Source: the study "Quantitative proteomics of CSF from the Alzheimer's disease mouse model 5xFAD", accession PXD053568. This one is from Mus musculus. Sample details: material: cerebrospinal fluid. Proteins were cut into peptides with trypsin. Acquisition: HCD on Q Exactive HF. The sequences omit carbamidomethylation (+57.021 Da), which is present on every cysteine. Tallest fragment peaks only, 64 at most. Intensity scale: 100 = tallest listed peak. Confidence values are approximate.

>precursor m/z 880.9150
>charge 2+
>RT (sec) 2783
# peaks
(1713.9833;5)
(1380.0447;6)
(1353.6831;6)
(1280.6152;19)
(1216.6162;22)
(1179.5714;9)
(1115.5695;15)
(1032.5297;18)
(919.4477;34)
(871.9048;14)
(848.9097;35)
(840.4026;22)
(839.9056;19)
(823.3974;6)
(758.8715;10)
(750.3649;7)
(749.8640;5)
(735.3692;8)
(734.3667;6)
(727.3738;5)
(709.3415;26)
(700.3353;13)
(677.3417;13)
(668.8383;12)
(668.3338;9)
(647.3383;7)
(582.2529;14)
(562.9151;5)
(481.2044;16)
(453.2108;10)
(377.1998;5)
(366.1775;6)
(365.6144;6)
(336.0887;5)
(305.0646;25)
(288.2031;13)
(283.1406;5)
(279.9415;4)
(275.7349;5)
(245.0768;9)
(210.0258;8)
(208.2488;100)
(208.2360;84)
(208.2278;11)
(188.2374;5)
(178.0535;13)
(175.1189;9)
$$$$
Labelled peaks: 175.12 = y1 +R, 288.20 = y2 +I, 647.34 = y5 +TEE, 734.37 = y6 +S, 919.45 = y8 +GQ, 1032.53 = y9 +L, 1179.57 = y10 +M[Oxidation], 1280.62 = y11 +T, 709.34 = y12^2+ +H, 758.87 = y13^2+ +V, 823.40 = y14^2+ +E, 245.08 = b2 +N[Deamidated]E, 481.20 = b4 +VH, 582.25 = b5 +T, 1115.57 = y10-CH4SO, 1216.62 = y11-CH4SO, 1353.68 = y12-CH4SO, 677.34 = y12-CH4SO^2+, 700.34 = y12-H2O^2+, 749.86 = y13-H2O^2+, 750.36 = y13-NH3^2+, 453.21 = a4, 848.91 = parent-CH4SO^2+, 871.90 = parent-H2O^2+, 366.18 = internal EVH
Assignment: N[Deamidated]EVHTM[Oxidation]LGQSTEEIR [0.99]
Molecular formula: C71H117N21O29S | Theoretical neutral mass: 1759.8047 Da | Share of listed intensity explained: 48% | Bonds covered: 11 of 14 | Protein: Apolipoprotein E (Apoe, P08226) | Protein's organism: Mus musculus | Observed mass: 1759.815 Da